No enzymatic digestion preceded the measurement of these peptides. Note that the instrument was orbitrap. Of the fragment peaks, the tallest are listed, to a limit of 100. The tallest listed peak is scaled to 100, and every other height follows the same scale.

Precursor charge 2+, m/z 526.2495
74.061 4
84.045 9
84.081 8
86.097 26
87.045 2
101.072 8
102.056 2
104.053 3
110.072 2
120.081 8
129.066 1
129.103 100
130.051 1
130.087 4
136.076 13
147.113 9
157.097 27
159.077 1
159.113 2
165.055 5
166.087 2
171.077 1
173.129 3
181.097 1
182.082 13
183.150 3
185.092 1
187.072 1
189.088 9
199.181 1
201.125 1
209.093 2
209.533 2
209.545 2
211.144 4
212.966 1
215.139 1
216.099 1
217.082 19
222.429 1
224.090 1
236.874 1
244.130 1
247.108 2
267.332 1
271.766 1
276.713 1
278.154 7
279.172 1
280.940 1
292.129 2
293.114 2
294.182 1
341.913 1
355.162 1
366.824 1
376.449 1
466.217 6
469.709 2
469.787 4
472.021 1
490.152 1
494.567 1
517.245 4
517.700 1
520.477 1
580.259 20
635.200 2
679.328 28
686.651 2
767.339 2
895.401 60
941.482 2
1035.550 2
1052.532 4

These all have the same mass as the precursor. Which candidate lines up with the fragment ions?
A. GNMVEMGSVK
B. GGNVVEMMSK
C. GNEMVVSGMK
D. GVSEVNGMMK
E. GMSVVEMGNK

D, i.e. GVSEVNGMMK. Matched b and y ions by option: 1 for A, 1 for B, 2 for C, 8 for D and 1 for E.

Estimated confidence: firm
What each peak is:
mz,ion
84.045,imm E-H2O
84.081,imm K-NH3
102.056,imm E
104.053,imm M
129.103,a2+
130.087,y1-NH3+
147.113,y1+
157.097,b2+
189.088,int SE-CO
217.082,int SE
244.130,b3+
278.154,y2+
355.162,b4-H2O+
466.217,y4+
517.245,precursor-H2O++
580.259,y5+
679.328,y6+
895.401,y8+